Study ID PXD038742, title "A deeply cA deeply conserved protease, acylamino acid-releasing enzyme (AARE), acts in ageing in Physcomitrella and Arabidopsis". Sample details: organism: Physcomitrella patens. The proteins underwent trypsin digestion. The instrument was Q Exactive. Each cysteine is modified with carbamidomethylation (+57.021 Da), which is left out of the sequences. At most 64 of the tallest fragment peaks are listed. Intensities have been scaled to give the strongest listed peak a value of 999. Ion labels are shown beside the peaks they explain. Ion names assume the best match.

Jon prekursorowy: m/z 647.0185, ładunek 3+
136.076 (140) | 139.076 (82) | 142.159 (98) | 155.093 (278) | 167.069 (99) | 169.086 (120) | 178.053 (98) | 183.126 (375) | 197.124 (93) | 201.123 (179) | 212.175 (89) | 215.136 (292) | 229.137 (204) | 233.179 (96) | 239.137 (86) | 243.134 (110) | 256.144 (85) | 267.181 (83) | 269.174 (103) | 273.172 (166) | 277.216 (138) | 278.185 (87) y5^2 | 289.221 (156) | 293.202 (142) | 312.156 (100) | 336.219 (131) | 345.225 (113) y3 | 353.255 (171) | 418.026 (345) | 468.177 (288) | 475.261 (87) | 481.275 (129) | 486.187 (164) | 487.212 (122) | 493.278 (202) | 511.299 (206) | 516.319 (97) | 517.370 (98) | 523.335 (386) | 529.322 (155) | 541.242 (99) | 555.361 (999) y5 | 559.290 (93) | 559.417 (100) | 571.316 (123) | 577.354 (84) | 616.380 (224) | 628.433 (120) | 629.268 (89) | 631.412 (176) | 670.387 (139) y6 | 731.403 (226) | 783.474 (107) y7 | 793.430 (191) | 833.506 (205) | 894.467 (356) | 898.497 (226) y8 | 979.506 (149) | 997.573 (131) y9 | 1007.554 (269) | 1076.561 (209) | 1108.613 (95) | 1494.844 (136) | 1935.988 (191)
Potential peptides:
#1 IGEVLSDEVVDLDPILGR: high
PTMs: none
Elemental formula: C85H143N21O30
Error: +1.4 ppm
Explained intensity: 16%
From protein: Sigma 54 modulation/S30EA ribosomal protein C-terminal domain-containing protein (LOC112295268, A0A2K1J211)
Location: 203-220
Order taken from the database: I1-V9, P14-I15, L16-R18